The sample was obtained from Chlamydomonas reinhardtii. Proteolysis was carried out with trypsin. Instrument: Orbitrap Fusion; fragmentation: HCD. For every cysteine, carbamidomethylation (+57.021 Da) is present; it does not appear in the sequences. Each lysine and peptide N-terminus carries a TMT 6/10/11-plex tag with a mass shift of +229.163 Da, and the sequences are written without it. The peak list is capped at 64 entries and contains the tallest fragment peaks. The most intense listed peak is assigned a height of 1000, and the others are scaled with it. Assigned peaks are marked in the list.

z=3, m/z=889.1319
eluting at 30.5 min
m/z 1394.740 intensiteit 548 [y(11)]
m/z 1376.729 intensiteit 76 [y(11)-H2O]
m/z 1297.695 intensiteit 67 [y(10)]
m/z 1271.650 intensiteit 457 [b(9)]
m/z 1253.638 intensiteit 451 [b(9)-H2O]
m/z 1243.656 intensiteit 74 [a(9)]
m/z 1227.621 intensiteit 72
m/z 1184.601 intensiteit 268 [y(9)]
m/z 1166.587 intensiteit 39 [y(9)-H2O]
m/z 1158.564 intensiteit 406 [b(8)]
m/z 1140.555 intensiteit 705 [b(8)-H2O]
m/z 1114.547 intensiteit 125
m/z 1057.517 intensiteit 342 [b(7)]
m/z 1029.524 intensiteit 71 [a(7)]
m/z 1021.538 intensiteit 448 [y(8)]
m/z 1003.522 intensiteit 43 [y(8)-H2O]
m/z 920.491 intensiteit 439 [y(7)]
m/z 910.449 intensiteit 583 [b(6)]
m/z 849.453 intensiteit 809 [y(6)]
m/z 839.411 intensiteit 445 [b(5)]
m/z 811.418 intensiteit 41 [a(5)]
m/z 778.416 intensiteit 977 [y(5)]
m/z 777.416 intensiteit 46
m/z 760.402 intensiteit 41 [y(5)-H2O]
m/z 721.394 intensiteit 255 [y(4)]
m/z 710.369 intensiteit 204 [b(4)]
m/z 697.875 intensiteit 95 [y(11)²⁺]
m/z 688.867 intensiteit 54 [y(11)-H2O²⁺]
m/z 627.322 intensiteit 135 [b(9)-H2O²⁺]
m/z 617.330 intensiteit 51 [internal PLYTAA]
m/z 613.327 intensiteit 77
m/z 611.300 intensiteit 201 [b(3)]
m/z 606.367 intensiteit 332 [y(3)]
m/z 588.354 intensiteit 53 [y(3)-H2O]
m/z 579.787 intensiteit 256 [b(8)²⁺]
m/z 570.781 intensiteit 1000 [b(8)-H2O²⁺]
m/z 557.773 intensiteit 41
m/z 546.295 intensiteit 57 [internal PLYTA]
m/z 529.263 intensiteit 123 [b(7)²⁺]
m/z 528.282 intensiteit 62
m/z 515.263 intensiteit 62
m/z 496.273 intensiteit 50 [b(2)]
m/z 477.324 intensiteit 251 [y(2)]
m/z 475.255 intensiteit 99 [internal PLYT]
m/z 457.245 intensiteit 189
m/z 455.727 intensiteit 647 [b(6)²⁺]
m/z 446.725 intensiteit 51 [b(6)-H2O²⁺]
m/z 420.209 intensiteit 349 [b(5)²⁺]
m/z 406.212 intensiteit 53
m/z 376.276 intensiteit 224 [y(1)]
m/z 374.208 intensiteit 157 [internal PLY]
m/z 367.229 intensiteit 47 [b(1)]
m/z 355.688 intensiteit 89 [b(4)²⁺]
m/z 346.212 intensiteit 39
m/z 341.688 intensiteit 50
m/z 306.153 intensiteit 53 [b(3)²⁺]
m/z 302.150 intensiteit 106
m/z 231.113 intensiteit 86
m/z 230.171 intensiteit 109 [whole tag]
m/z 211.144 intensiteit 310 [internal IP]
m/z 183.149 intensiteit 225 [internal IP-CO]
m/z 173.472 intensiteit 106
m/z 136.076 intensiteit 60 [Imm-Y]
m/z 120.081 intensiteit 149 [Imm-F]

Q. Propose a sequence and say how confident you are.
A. {"HEDVEAFTIPLYTAAGDETK": 0.99}